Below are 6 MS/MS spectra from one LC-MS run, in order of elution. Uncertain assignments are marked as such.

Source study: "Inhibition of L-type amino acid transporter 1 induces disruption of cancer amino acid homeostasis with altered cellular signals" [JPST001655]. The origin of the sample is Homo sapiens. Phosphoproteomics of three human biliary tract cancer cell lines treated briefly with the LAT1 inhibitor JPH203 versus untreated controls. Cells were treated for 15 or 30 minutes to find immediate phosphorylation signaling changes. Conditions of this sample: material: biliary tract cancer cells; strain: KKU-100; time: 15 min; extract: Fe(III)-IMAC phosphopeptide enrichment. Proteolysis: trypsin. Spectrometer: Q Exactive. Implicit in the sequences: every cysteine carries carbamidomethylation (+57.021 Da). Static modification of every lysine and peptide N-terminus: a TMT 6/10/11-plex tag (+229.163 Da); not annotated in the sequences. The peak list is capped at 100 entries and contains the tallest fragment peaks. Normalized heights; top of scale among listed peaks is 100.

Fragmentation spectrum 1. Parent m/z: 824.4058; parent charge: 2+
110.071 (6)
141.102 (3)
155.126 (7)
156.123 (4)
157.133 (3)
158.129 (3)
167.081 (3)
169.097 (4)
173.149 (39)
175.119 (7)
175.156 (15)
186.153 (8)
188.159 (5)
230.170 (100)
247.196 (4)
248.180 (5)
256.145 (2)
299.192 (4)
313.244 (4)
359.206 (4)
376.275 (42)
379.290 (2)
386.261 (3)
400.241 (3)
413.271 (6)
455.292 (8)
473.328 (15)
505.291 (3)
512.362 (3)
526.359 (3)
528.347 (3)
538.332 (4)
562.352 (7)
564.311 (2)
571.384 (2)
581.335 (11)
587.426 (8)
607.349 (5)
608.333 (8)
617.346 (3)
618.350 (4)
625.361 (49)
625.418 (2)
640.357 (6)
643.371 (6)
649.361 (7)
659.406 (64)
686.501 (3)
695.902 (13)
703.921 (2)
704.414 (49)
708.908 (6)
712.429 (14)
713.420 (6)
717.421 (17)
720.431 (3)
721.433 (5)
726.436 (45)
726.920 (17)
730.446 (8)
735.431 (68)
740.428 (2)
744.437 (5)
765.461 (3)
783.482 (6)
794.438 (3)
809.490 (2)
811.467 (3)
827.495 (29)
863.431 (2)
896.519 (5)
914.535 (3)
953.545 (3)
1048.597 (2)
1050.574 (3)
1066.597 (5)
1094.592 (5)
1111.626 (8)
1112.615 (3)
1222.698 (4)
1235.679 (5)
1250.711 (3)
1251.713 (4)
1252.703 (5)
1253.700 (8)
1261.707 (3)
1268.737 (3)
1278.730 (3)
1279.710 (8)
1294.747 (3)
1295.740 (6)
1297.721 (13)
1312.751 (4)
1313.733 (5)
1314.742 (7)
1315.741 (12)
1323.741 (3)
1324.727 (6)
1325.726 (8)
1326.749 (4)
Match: S[+79.9663]RTS[+79.9663]PAPWK - 60% / S[+79.9663]RT[+79.9663]SPAPWK - 35%
Too few site-determining ions to place the modification firmly.
Source protein: Serine/arginine repetitive matrix protein 2 (SRRM2, Q9UQ35)
Residues: 1854-1862
Taxon: Homo sapiens
Fragment ions for the first candidate:
* 376.28 = y1
* 562.35 = y2
* 659.41 = y3
* 730.45 = y4
* 827.50 = y5
* 712.43 = y4-H2O
* 713.42 = y4-NH3
* 896.52 = y6-H3PO4
* 455.29 = b2-H3PO4
* 230.17 = intact tag

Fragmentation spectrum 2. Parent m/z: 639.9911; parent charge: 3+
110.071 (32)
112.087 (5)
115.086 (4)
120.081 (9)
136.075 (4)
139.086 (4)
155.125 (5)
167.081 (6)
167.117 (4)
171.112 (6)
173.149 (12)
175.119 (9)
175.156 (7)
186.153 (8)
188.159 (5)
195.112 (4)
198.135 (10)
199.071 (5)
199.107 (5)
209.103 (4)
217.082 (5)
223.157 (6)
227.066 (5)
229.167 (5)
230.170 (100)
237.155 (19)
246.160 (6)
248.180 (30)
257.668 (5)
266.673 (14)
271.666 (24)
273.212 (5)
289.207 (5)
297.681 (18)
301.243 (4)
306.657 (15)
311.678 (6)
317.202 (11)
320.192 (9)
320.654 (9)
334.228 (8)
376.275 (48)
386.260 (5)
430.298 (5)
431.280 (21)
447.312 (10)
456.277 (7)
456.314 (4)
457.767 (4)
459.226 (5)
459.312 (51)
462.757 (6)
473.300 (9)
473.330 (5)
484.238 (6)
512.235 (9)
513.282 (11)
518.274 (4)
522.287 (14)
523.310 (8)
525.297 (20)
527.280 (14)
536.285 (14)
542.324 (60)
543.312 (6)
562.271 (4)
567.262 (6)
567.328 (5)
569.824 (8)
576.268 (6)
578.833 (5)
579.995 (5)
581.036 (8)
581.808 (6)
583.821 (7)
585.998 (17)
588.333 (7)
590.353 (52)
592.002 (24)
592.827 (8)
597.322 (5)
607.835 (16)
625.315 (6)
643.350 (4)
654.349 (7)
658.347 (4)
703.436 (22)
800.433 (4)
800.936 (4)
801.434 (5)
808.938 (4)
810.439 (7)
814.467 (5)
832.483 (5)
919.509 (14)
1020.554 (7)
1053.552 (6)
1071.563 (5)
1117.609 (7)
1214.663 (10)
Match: SRS[+79.9663]PPTSELMM[+15.9949]K - 90% / SRS[+79.9663]PPTSELM[+15.9949]MK - 5%
Too few site-determining ions to place the modification firmly.
Calculated monoisotopic mass: 1916.9507 Da
Intensity explained: 49%
Source protein: Centrosomal P4.1-associated protein (CPAP, Q9HC77)
Residues: 857-868
Taxon: Homo sapiens
Fragment ions for the first candidate:
* 376.28 = y1
* 523.31 = y2
* 654.35 = y3
* 317.20 = b1
* 473.30 = b2
* 237.16 = b2 2+
* 320.65 = b3 2+
* 576.27 = b8 2+
* 459.31 = y2-CH4SO
* 590.35 = y3-CH4SO
* 703.44 = y4-CH4SO
* 832.48 = y5-CH4SO
* 919.51 = y6-CH4SO
* 1020.55 = y7-CH4SO
* 1117.61 = y8-CH4SO
* 1214.66 = y9-CH4SO
* 456.28 = b2-NH3
* 542.32 = b3-H3PO4
* 271.67 = b3-H3PO4 2+
* 320.19 = b4-H3PO4 2+
* 459.23 = b6-H2O 2+
* 462.76 = b7-H3PO4 2+
* 1053.55 = b8-H3PO4
* 527.28 = b8-H3PO4 2+
* 567.26 = b8-H2O 2+
* 583.82 = b9-H3PO4 2+
* 289.21 = a1
* 512.24 = int PPTSE
* 625.32 = int PPTSEL
* 112.09 = imm. R-NH3
* 230.17 = intact tag

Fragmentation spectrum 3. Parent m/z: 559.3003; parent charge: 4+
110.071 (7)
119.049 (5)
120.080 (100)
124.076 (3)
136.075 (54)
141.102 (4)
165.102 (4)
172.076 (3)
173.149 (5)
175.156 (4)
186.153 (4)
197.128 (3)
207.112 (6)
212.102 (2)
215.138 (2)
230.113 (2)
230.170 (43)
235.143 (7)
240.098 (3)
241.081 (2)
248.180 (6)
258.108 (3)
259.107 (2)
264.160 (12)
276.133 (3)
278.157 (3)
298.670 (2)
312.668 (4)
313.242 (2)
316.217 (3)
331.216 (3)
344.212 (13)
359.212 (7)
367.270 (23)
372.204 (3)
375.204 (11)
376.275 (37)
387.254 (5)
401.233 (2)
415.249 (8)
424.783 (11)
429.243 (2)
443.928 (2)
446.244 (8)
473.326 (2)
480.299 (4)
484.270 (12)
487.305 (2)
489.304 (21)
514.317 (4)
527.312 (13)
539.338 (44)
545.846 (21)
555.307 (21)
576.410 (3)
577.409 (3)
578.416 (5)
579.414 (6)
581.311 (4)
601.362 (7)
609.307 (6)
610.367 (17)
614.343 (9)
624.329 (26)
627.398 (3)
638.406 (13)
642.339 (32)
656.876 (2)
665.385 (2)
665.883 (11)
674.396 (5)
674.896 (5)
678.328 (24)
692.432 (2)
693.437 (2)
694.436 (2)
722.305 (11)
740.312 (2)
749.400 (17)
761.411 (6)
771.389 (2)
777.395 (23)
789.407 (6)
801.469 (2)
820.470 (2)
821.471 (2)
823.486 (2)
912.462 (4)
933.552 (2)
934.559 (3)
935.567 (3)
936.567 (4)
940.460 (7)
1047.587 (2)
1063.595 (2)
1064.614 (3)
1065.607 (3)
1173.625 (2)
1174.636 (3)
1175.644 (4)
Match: NAS[+79.9663]ASFQELEDKK - 90%
Calculated monoisotopic mass: 2233.1600 Da
Intensity explained: 49%
Source protein: DnaJ homolog subfamily C member 2 (DNAJC2, Q99543)
Residues: 45-57
Taxon: Homo sapiens
Fragment ions:
* 376.28 = y1
* 367.27 = y2 2+
* 424.78 = y3 2+
* 489.30 = y4 2+
* 545.85 = y5 2+
* 610.37 = y6 2+
* 674.40 = y7 2+
* 344.21 = b1
* 415.25 = b2
* 740.31 = b5
* 480.30 = y4-H2O 2+
* 601.36 = y6-H2O 2+
* 665.39 = y7-H2O 2+
* 665.88 = y7-NH3 2+
* 484.27 = b3-H3PO4
* 555.31 = b4-H3PO4
* 642.34 = b5-H3PO4
* 722.31 = b5-H2O
* 789.41 = b6-H3PO4
* 316.22 = a1
* 387.25 = a2
* 230.11 = int QE-CO
* 240.10 = int QE-H2O
* 258.11 = int QE
* 276.13 = int FQ
* 120.08 = imm. F
* 230.17 = intact tag
* 674.90 = y7 2+ iso1

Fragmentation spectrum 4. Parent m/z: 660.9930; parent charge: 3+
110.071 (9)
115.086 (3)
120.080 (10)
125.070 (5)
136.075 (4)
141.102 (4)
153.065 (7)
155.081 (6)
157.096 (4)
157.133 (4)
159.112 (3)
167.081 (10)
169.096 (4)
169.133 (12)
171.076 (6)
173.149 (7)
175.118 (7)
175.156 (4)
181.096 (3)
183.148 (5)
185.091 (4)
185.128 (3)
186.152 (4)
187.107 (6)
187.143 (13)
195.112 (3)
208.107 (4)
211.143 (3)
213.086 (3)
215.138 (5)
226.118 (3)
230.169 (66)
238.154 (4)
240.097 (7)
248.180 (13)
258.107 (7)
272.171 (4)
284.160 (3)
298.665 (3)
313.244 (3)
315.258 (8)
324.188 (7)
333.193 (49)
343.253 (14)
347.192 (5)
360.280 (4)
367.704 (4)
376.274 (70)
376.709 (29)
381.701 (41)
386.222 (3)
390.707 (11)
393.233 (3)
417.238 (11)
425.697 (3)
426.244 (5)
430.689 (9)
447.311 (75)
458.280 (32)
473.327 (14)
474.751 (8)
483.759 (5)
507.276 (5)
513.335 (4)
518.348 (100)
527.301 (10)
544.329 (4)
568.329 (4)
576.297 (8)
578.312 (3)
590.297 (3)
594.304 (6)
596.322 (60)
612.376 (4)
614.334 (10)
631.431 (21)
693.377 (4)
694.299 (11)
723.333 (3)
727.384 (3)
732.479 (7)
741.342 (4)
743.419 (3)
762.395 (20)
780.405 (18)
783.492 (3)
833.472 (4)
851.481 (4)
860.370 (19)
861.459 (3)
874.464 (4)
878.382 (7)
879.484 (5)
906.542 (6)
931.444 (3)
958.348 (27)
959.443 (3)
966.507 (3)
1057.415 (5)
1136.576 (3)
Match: LDS[+79.9663]S[+79.9663]PSVSSTLAAK - 85% / LDSS[+79.9663]PS[+79.9663]VSSTLAAK - 10% / LDS[+79.9663]SPS[+79.9663]VSSTLAAK - 5%
Too few site-determining ions to place the modification firmly.
Calculated monoisotopic mass: 1979.9624 Da
Intensity explained: 42%
Source protein: Treacle protein (TCOF1, Q13428)
Residues: 1225-1238
Taxon: Homo sapiens
Fragment ions for the first candidate:
* 376.27 = y1
* 447.31 = y2
* 518.35 = y3
* 631.43 = y4
* 732.48 = y5
* 906.54 = y7
* 343.25 = b1
* 458.28 = b2
* 527.30 = b3-H3PO4
* 694.30 = b4-H3PO4
* 878.38 = b6-H3PO4
* 958.35 = b6-H2O
* 1057.42 = b7-H2O
* 315.26 = a1
* 284.16 = int PSV
* 230.17 = intact tag

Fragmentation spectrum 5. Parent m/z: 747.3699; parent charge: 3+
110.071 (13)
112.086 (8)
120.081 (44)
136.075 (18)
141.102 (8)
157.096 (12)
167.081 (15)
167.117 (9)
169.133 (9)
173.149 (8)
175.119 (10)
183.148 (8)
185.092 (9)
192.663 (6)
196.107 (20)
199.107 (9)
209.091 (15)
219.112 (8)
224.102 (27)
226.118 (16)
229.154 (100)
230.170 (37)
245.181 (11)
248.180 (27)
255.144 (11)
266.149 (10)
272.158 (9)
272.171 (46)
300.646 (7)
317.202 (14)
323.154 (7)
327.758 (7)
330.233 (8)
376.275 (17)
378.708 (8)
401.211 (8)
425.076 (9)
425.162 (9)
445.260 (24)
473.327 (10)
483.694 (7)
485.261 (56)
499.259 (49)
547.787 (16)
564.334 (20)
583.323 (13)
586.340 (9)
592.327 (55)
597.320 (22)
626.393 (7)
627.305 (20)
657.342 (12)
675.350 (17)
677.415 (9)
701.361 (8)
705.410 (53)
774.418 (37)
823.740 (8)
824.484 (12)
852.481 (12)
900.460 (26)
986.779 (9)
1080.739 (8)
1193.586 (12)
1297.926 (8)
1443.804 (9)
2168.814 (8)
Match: GASFLFPPAESLS[+79.9663]PEEPR - 75% / GASFLFPPAES[+79.9663]LSPEEPR - 25%
Too few site-determining ions to place the modification firmly.
Source protein: Inositol-trisphosphate 3-kinase B (ITPKB, P27987)
Residues: 53-70
Taxon: Homo sapiens
Fragment ions for the first candidate:
* 175.12 = y1
* 272.17 = y2
* 401.21 = y3
* 627.31 = y5
* 445.26 = b3
* 592.33 = b4
* 705.41 = b5
* 852.48 = b6
* 255.14 = y2-NH3
* 1193.59 = y11-H3PO4
* 330.23 = a2
* 564.33 = a4
* 677.42 = a5
* 824.48 = a6
* 266.15 = int PPA
* 112.09 = imm. R-NH3
* 120.08 = imm. F
* 230.17 = intact tag

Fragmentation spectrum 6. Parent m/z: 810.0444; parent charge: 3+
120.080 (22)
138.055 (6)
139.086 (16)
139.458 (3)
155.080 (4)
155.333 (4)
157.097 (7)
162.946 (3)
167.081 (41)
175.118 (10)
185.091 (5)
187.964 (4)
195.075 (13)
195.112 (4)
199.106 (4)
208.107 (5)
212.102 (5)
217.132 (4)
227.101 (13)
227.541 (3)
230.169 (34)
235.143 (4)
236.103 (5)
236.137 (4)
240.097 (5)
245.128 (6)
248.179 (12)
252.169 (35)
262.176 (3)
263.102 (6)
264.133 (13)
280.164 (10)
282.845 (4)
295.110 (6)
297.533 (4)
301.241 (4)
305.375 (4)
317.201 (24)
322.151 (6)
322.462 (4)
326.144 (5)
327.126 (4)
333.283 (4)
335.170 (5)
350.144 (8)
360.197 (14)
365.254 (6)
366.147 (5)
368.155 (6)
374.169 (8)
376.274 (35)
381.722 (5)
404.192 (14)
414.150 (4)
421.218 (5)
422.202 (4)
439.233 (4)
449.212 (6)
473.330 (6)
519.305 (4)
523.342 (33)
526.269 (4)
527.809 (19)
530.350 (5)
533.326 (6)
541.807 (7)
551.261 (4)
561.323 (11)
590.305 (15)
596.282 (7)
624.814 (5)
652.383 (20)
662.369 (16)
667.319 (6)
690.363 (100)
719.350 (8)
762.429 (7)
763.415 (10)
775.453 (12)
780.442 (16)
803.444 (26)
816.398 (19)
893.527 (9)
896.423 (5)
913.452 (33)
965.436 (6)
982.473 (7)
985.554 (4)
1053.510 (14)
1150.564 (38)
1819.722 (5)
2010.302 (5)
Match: SPFEIIS[+79.9663]PPAS[+79.9663]PPEMVGQR - 99%
Calculated monoisotopic mass: 2427.1150 Da
Intensity explained: 42%
Source protein: Microtubule-associated protein 1A (MAP1A, P78559)
Residues: 1791-1809
Taxon: Homo sapiens
Fragment ions:
* 175.12 = y1
* 360.20 = y3
* 590.31 = y5
* 719.35 = y6
* 816.40 = y7
* 913.45 = y8
* 317.20 = b1
* 561.32 = b3
* 690.36 = b4
* 803.44 = b5
* 896.42 = y8-NH3
* 982.47 = y9-H3PO4
* 1053.51 = y10-H3PO4
* 1150.56 = y11-H3PO4
* 985.55 = b7-H3PO4
* 533.33 = a3
* 662.37 = a4
* 775.45 = a5
* 374.17 = int PFE
* 120.08 = imm. F
* 230.17 = intact tag